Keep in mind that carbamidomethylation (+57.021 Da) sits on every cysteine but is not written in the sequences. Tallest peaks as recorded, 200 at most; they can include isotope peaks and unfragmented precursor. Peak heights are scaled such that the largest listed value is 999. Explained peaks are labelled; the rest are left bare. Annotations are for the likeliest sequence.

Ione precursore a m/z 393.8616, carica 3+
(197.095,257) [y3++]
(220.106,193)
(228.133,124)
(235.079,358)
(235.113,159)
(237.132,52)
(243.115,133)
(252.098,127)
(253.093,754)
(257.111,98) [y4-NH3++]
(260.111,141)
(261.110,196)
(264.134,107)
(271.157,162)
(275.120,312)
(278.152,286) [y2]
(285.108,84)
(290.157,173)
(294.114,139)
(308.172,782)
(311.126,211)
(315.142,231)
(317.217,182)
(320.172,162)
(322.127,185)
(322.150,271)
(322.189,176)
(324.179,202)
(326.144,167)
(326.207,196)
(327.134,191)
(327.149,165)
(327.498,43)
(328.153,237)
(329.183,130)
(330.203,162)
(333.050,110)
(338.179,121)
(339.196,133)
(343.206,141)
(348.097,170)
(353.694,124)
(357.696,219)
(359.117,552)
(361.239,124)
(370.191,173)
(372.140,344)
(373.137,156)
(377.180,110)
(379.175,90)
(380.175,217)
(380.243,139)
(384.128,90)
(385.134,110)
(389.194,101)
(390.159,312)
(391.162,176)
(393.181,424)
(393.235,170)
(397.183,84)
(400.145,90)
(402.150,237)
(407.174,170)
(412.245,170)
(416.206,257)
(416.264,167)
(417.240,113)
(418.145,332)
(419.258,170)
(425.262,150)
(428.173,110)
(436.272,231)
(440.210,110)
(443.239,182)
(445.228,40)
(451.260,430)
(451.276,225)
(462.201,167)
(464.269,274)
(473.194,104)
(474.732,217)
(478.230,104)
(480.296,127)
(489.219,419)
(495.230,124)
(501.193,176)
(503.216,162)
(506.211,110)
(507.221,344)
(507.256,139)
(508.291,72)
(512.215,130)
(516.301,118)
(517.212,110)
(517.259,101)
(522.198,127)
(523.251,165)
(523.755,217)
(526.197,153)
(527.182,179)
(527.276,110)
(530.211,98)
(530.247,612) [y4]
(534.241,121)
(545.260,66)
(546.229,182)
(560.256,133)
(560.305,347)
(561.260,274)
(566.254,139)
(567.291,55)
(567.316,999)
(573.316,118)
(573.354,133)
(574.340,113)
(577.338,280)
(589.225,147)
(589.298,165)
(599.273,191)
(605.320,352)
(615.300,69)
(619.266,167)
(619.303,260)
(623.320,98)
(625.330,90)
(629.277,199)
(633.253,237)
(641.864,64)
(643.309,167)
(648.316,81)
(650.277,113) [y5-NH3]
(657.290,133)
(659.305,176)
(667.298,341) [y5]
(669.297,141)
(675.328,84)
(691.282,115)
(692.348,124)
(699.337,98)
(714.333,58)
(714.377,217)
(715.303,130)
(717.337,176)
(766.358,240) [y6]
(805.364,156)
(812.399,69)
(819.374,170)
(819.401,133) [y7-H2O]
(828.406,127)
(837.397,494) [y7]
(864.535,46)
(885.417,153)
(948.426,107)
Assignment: WGVAVHHDMK
How sure: 0.90
Calculated monoisotopic mass: 1178.5655 Da | Mass error: -2.1 ppm | Bond coverage: 6 of 9 | Protein match: Aspartate carbamoyltransferase catalytic subunit (pyrB, Q9A5K4) | Protein positions: 221-230 | Taxon: Caulobacter vibrioides | Order not shown by the fragments: W1-V3, M9-K10

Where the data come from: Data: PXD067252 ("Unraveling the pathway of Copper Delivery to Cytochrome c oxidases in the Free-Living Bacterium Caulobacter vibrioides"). The sample was taken from Caulobacter vibrioides NA1000. Sample details: strain: NA1000; material: whole cells. Enzymatic digestion was performed using trypsin. Analysis was carried out on timsTOF Pro.